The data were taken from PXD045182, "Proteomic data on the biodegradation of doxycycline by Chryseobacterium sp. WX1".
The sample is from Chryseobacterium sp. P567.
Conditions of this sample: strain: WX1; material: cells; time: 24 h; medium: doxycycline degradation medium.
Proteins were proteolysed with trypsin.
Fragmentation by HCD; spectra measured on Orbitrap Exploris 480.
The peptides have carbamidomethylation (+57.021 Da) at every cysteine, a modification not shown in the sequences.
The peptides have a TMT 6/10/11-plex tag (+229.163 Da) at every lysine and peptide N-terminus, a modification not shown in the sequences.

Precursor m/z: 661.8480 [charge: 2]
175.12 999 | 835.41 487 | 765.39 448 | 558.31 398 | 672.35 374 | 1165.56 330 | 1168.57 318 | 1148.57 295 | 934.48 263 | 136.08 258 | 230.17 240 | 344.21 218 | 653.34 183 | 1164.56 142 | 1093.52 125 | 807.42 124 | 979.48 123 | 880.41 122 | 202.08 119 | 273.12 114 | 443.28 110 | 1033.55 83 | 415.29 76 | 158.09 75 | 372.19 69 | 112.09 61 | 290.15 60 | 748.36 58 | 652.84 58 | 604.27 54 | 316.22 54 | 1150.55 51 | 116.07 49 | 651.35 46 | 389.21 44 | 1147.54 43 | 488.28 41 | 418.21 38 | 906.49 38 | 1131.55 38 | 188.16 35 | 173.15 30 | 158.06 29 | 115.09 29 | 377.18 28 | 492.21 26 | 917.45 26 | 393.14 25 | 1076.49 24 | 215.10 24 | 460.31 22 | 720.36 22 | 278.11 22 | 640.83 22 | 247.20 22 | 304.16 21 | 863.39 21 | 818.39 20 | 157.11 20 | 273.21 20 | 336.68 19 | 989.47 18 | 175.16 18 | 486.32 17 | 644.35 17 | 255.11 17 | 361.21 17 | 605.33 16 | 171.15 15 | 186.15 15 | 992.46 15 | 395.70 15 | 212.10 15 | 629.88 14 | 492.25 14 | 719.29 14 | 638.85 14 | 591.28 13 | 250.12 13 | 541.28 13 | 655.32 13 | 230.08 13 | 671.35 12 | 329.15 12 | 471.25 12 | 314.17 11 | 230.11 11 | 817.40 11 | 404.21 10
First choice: NVDNYVVDR
Probability: 99%
Not ruled out: nothing close
Mass error: -1.1 ppm; Matched intensity: 76%; Bonds covered: 8 of 8; Source protein: Patatin (EU348_19140, A0A411DS57)
Peak labels: 175.12: y1, 835.41: b5, 765.39: y6, 558.31: b3, 672.35: b4, 1148.57: b8, 934.48: b6, 136.08: immonium Y, 230.17: cleaved tag, 344.21: b1, 653.34: prec-NH3 2+, 807.42: a5, 979.48: y8, 880.41: y7, 273.12: y2-NH3, 443.28: b2, 1033.55: b7, 415.29: a2, 158.09: y1-NH3, 372.19: y3-NH3, 112.09: immonium R-NH3, 290.15: y2, 748.36: y6-NH3, 652.84: prec-H2O 2+, 316.22: a1, 651.35: y5, 389.21: y3, 488.28: y4, 906.49: a6, 1131.55: b8-NH3, 377.18: int NYV, 492.21: int VDNY, 917.45: b6-NH3, 393.14: int DNY, 215.10: int VD, 278.11: int NY, 863.39: y7-NH3, 818.39: b5-NH3, 157.11: y1-H2O, 644.35: a4, 250.12: int NY-CO, 541.28: b3-NH3, 655.32: b4-NH3, 230.08: int DN, 329.15: int VDN, 471.25: y4-NH3, 314.17: int VVD, 817.40: b5-H2O